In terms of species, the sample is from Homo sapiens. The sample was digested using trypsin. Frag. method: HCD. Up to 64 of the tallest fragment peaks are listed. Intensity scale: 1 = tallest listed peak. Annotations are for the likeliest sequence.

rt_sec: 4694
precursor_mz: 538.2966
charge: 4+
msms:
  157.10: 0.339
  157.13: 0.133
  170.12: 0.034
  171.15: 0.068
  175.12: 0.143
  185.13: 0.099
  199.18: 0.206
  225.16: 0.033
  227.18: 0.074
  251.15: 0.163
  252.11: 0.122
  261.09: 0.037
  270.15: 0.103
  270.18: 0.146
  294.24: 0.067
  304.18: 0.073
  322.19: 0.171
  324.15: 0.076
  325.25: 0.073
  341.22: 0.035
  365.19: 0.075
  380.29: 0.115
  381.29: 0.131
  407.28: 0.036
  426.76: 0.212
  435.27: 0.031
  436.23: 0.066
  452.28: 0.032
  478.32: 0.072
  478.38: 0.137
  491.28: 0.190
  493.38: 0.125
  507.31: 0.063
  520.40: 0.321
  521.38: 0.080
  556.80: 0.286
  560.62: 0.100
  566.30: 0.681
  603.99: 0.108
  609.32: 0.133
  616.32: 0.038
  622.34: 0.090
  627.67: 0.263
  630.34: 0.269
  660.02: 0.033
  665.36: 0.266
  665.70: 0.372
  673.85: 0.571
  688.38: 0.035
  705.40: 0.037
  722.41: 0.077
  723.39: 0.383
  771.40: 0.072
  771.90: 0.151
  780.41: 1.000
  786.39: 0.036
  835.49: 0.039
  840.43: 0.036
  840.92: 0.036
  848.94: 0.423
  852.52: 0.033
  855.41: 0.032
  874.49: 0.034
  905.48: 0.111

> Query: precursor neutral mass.
(m/z − 1.00728) × 4 = 2149.157 Da.

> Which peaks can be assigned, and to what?
157.10 b1; 157.13 int LA-CO; 175.12 y1; 185.13 int LA; 199.18 int LL-CO; 227.18 int LL; 251.15 int LH; 252.11 int HN; 261.09 int ME; 270.18 b2; 322.19 int ALH; 341.22 b3; 365.19 int LHN; 426.76 y7^2; 435.27 int LALH; 436.23 int ALHN; 491.28 y8^2; 556.80 y9^2; 566.30 y14^3; 603.99 y15^3; 609.32 y5-NH3; 627.67 y16^3; 630.34 y10^2; 665.36 y17^3; 665.70 y17^3 iso1; 673.85 y11^2; 688.38 b6-NH3; 705.40 b6; 722.41 y6-NH3; 723.39 y12^2; 771.40 y13-H2O^2; 771.90 y13-NH3^2; 780.41 y13^2; 835.49 y7-NH3; 840.43 y14-NH3^2; 848.94 y14^2; 852.52 y7; 905.48 y15^2

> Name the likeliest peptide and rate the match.
(+43.01)-LLALHNVSFMELLSAHRR - almost certain

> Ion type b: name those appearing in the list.
b1, b2, b3 and b6.

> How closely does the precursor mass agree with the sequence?
The theoretical value, m/z 538.2967, yields a relative error of -0.3 ppm.